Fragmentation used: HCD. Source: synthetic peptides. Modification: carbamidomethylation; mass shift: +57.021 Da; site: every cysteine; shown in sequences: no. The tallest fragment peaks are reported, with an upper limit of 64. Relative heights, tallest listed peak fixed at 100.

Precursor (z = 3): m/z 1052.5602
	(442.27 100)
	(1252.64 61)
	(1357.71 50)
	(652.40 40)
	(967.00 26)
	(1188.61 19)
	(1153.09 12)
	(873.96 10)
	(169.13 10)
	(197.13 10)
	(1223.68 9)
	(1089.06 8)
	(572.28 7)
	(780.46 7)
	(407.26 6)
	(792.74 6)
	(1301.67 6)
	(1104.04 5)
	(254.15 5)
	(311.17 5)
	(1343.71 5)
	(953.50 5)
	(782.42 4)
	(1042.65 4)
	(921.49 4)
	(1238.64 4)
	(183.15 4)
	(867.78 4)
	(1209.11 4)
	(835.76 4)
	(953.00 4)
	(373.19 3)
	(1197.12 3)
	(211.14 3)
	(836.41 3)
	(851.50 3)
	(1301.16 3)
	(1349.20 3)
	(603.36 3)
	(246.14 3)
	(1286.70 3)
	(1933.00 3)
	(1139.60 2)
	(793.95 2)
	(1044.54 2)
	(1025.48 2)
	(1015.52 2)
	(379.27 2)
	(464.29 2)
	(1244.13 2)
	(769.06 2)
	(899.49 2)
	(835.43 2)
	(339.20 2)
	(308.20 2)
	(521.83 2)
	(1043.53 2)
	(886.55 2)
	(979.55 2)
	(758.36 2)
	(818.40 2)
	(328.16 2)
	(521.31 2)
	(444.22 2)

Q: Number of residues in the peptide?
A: Residue count: 29.

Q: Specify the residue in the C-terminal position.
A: L/I, that is, leucine or isoleucine.

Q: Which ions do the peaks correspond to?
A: y3 = 246.14, y5 = 442.27, y7 = 652.40, y8 = 780.46, y9 = 851.50, y10 = 979.55, y12 = 1223.68, b6 = 603.36, b9 = 886.55, b10 = 1042.65, b10^2 = 521.83, b15^2 = 793.95, b16^2 = 873.96, b17 = 1933.00, b17^2 = 967.00, b18^2 = 1015.52, b19^2 = 1089.06, b20^2 = 1153.09, b21^2 = 1188.61, b22^2 = 1252.64, b23^2 = 1301.16, b24^2 = 1357.71, b22-NH3^2 = 1244.13, b24-NH3^2 = 1349.20, PV-CO internal = 169.13, LP-CO internal = 183.15, PV internal = 197.13, LP internal = 211.14, PVG internal = 254.15, PLP internal = 308.20, PVGG internal = 311.17, QAQ internal = 328.16, QPL internal = 339.20, PFQ internal = 373.19, PLPV internal = 407.26, PFQA internal = 444.22, PLPVG internal = 464.29, PLPVGG internal = 521.31, PFQAQ internal = 572.28, b23^2 13C = 1301.67

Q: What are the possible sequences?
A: AILPHAGLLRPSSCLCWPFQAQPLPVGGL
Probability correct: 99%

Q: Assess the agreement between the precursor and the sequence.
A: From the calculated m/z, 1052.5597, an error of +0.5 ppm follows.

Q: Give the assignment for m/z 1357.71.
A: m/z: 1357.71 | Ion: b24^2 | Description: the first 24 residues (AILPHAGLLRPSSCLCWPFQAQPL), charge 2+

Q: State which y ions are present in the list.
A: y3, y5, y7, y8, y9, y10 and y12.

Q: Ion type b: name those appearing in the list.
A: b6, b9, b10, b15, b16, b17, b18, b19, b20, b21, b22, b23 and b24.